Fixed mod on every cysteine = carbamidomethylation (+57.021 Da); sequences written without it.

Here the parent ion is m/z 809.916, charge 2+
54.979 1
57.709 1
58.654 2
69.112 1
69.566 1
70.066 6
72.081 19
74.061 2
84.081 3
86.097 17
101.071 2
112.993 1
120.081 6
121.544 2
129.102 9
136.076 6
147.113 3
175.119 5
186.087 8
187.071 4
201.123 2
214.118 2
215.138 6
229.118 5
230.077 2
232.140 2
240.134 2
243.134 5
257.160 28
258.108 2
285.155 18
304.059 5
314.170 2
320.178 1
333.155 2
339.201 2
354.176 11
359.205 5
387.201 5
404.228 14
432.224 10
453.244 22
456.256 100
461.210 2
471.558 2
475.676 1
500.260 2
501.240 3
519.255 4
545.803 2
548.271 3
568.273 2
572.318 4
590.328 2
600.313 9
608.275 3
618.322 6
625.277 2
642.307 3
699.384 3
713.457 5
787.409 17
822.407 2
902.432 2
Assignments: 456.256 = y4; 257.160 = a4; 72.081 = Imm-V; 285.155 = b4; 787.409 = y7; 404.228 = a5; 432.224 = b5; 600.313 = b7-H2O; 186.087 = b3; 618.322 = b7; 136.076 = Imm-Y; 70.066 = Imm-P; 120.081 = Imm-F; 359.205 = y3; 175.119 = y1; 519.255 = b6; 501.240 = b6-H2O; 699.384 = b8-H2O; 902.432 = y8; 214.118 = int(GGV); 101.071 = a2; 590.328 = a7; 314.170 = int(VVD)
Potential peptides:
- AGGVFSVVDPAYPPSR (0.99)
Chemical formula: C74H111N19O22 | Matched intensity: 64% | Backbone bonds with an ion: 10 of 15 | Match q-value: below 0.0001 | Measured neutral mass: 1617.817 Da

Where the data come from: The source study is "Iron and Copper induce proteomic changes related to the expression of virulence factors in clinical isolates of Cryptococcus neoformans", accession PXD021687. Source species: Cryptococcus neoformans VNI. Sample conditions: strain: clinical isolate 2807 (VNI); material: cytoplasmic protein extract of yeast cells; medium: minimal medium. The proteins had been digested by trypsin. Measurements were performed with Q Exactive HF as the instrument.